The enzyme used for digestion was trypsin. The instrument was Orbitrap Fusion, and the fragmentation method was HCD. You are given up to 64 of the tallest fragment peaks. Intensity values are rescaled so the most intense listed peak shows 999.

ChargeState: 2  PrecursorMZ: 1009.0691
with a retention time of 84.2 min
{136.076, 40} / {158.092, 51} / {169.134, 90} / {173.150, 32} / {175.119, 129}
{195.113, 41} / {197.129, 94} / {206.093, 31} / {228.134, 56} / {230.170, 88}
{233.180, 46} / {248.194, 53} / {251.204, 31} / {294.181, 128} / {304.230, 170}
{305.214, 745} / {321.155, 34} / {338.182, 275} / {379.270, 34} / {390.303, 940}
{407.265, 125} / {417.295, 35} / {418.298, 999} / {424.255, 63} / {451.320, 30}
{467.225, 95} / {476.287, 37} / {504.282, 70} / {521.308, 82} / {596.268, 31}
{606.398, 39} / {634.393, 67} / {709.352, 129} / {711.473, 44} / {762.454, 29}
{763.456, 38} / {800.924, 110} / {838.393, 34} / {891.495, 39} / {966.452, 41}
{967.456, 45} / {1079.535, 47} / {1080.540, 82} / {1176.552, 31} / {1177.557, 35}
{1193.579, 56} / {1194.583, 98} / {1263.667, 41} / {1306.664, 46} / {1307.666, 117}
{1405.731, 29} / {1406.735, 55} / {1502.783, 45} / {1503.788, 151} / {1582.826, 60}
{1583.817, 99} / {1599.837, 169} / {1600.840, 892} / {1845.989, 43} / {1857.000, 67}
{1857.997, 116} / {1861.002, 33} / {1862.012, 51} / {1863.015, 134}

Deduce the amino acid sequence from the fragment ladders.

A precursor at m/z 1009.0691 with charge 2+ means a neutral mass of 2016.124 Da.

We read the y series from the C-terminus, starting from water plus a proton (19.018):
y1 175.119: +156.101 = R
y2 338.182: +163.063 = Y
y3 467.225: +129.043 = E
y4 596.268: +129.043 = E
y5 709.352: +113.084 = L/I
y6 838.393: +129.041 = E
y7 966.452: +128.059 = Q
y8 1079.535: +113.083 = L/I
y9 1193.579: +114.044 = N
y10 1306.664: +113.085 = L/I
y11 1405.731: +99.067 = V
y12 1502.783: +97.052 = P
y13 1599.837: +97.054 = P
Step from the final y ion to the whole peptide (MH+): 417.29 = L/I with the terminal +304.21

For the b series, read from the N-terminus and start from a proton (1.007):
b1 418.298: +417.291 = L/I with the terminal +304.21
b ion 711.473: +293.175 = tentatively H + R, order unknown

matched_peptide = (tmtpro)-LPPVLNLQELEEYR; calculated_mass = 2016.122 Da. These steps cannot tell L from I.

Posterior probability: 99%
Peaks accounted for:
ion	m/z
y1 +R	175.119
y2 +Y	338.182
y3 +E	467.225
y4 +E	596.268
y5 +L	709.352
y6 +E	838.393
y7 +Q	966.452
y8 +L	1079.535
y9 +N	1193.579
y10 +L	1306.664
y11 +V	1405.731
y12 +P	1502.783
y13 +P	1599.837
b1 +(tmtpro)-L	418.298
b4 +PPV	711.473
y1-NH3	158.092
y2-NH3	321.155
y9-NH3	1176.552
a1	390.303
internal PV-CO	169.134
internal PP	195.113
internal PV	197.129
internal LN	228.134
internal PPV	294.181
internal PPVL	407.265
internal PVLN	424.255
internal PPVLN	521.308
internal PPVLNL	634.393
imm. Y	136.076
intact tag	305.214
y7+i	967.456
y9-NH3+i	1177.557